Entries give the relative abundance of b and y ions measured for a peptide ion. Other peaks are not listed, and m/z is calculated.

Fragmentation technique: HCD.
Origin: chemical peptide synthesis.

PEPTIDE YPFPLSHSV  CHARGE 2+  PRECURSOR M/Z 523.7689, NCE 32
118.0863	5	y1
205.1183	9	y2
261.1234	30	b2
320.1767	20	y6(2+)
342.1772	14	y3
393.7109	7	y7(2+)
408.1918	9	b3
421.7134	4	b7(2+)
429.2092	15	y4
442.2372	15	y8(2+)
465.2294	3	b8(2+)
505.2445	3	b4
542.2933	8	y5
639.3461	100	y6
705.3607	2	b6
786.4145	31	y7
842.4196	3	b7
883.4672	9	y8

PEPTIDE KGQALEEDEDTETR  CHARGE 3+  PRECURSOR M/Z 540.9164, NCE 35
175.1190	20	y1
186.1237	5	b2
249.6554	2	b5(2+)
253.6321	5	y4(2+)
276.1666	74	y2
311.1456	1	y5(2+)
314.1823	16	b3
385.2194	44	b4
405.2092	41	y3
498.3035	56	b5
506.2569	86	y4
558.2462	2	b10(2+)
621.2839	100	y5
627.3461	43	b6
750.3264	36	y6
756.3887	15	b7
865.3534	30	y7
871.4156	36	b8
994.3960	12	y8
1000.4582	4	b9
1115.4851	4	b10
1123.4386	3	y9

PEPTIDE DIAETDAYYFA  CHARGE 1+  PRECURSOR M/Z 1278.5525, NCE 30
229.1183	50	b2
237.1234	20	y2
300.1554	57	b3
429.1980	61	b4
645.2726	70	b6
716.3098	100	b7
879.3730	41	b8

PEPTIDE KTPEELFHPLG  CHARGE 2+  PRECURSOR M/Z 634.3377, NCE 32
189.1234	7	y2
230.1499	42	b2
286.1761	100	y3
423.2350	23	y4
491.7533	9	b8(2+)
519.7664	70	y9(2+)
570.3035	19	y5
585.2878	4	b5
596.8217	4	b10(2+)
683.3875	7	y6
698.3719	4	b6
812.4301	14	y7
845.4404	9	b7
941.4727	12	y8
982.4993	33	b8
1038.5255	84	y9
1139.5731	9	y10

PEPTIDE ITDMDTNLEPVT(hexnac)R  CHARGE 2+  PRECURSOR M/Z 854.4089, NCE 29
215.1390	15	b2
330.1660	44	b3
675.3672	100	y4
804.4098	74	y5
1031.5367	18	y7
1132.5845	16	y8
1247.6113	23	y9

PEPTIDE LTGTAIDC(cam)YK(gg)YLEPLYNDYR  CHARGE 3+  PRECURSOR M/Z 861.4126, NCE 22
215.1390	13	b2
338.1823	10	y2
373.2082	6	b4
444.2453	7	b5
470.7298	38	y7(2+)
535.2511	4	y8(2+)
557.3293	10	b6
567.2521	5	y4
672.3563	4	b7
673.3248	2	y10(2+)
700.8294	7	b11(2+)
730.3155	8	y5
757.3714	9	b12(2+)
794.3937	3	y11(2+)
821.8927	28	b13(2+)
843.3995	6	y6
926.9611	3	b15(2+)
940.4523	100	y7
955.9407	6	y13(2+)
995.4503	3	b9
1013.4542	19	y14(2+)
1069.4949	28	y8
1069.9962	17	y15(2+)
1105.5148	18	y16(2+)
1156.0386	3	y17(2+)
1182.5790	12	y9
1184.5493	30	y18(2+)
1235.0732	6	y19(2+)
1237.5881	4	b10
1345.6423	6	y10
1400.6515	2	b11
1642.7781	8	b13

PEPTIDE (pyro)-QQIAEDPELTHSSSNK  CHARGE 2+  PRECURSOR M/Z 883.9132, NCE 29
147.1128	5	y1
240.0979	24	b2
261.1557	5	y2
348.1878	5	y3
353.1819	97	b3
424.2191	51	b4
435.2198	8	y4
522.2518	18	y5
550.2725	48	y10(2+)
553.2617	9	b5
607.7860	13	y11(2+)
659.3107	20	y6
668.2886	6	b6
672.3073	8	y12(2+)
707.8259	17	y13(2+)
760.3584	24	y7
764.3679	8	y14(2+)
765.3414	1	b7
873.4424	15	y8
894.3840	1	b8
1002.4850	4	y9
1099.5378	100	y10
1108.5157	1	b10
1214.5648	34	y11
1245.5746	2	b11
1332.6067	2	b12
1343.6074	17	y12
1414.6445	12	y13
1419.6387	1	b13
1527.7285	1	y14
1620.7136	1	b15

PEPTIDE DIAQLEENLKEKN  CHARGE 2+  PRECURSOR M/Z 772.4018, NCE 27
133.0608	11	y1
229.1183	83	b2
261.1557	33	y2
300.1554	44	b3
390.1983	28	y3
428.2140	56	b4
518.2933	33	y4
541.2980	28	b5
558.7984	6	y9(2+)
622.8277	28	y10(2+)
631.3774	11	y5
658.3463	100	y11(2+)
670.3406	11	b6
706.3750	17	b12(2+)
714.8883	11	y12(2+)
745.4203	22	y6
799.3832	6	b7
874.4629	33	y7
913.4261	6	b8
1003.5055	67	y8
1026.5103	17	b9
1116.5895	56	y9
1244.6481	11	y10
1283.6478	17	b11
1315.6852	11	y11